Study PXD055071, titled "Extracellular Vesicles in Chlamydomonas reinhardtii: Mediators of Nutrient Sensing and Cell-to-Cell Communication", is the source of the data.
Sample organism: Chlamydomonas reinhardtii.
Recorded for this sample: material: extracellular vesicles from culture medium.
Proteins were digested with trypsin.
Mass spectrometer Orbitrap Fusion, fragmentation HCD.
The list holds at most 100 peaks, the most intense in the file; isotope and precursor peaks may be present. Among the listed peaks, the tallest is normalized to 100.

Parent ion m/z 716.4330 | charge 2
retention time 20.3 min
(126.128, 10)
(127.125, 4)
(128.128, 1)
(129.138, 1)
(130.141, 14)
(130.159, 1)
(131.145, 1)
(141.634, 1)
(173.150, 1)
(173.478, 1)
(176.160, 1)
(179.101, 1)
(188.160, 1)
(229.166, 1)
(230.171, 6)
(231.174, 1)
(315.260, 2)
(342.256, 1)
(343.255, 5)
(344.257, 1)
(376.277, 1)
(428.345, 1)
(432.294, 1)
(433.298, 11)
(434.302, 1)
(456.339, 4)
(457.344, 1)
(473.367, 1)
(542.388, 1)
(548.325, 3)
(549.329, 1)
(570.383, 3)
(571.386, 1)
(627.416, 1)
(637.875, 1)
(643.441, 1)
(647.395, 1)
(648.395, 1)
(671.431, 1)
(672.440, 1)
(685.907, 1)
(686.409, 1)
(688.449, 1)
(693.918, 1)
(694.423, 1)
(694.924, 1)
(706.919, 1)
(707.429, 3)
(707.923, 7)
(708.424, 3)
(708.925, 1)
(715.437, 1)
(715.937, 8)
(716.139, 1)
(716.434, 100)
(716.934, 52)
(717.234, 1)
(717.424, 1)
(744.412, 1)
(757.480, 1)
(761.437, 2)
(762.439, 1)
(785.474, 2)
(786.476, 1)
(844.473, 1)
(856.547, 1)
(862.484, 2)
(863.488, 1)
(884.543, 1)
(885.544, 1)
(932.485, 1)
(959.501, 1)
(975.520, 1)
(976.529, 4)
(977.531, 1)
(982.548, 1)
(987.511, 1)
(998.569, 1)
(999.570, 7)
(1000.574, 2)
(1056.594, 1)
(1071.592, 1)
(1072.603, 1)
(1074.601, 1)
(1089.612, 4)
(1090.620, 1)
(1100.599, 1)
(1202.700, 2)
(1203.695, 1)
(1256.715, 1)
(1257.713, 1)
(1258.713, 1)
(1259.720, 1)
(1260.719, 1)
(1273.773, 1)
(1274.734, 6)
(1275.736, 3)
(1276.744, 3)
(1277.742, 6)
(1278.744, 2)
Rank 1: (tmt)-LLNTNVDGK(tmt)
P(correct): 0.99
Competing matches: none
Formula: C57[13C]8H112N14[15N]2O19
Calculated mass: 1430.8499 Da
Mass error: +1.1 ppm
Bond coverage: 8 of 8
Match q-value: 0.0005
Precursor neutral mass: 1430.851 Da
Assigned peaks: 126.128 [tag reporter], 127.125 [tag reporter], 128.128 [tag reporter], 129.138 [tag reporter], 130.141 [tag reporter], 131.145 [tag reporter], 230.171 [whole tag], 231.174 [whole tag isotope], 315.260 [a1], 343.255 [b1], 344.257 [b1 isotope], 376.277 [y1], 428.345 [a2], 433.298 [y2], 434.302 [y2 isotope], 456.339 [b2], 457.344 [b2 isotope], 542.388 [a3], 548.325 [y3], 549.329 [y3 isotope], 570.383 [b3], 571.386 [b3 isotope], 647.395 [y4], 648.395 [y4 isotope], 671.431 [b4], 672.440 [b4 isotope], 707.429 [precursor-18^2], 707.923 [precursor-17^2], 708.424 [precursor-17^2 isotope], 708.925 [precursor-17^2 2nd isotope], 716.434 [precursor^2], 716.934 [precursor^2 isotope], 744.412 [y5-17], 757.480 [a5], 761.437 [y5], 762.439 [y5 isotope], 785.474 [b5], 786.476 [b5 isotope], 844.473 [y6-18], 856.547 [a6], 862.484 [y6], 863.488 [y6 isotope], 884.543 [b6], 885.544 [b6 isotope], 959.501 [y7-17], 976.529 [y7], 977.531 [y7 isotope], 982.548 [b7-17], 999.570 [b7], 1000.574 [b7 isotope], 1056.594 [b8], 1071.592 [y8-18], 1089.612 [y8], 1090.620 [y8 isotope]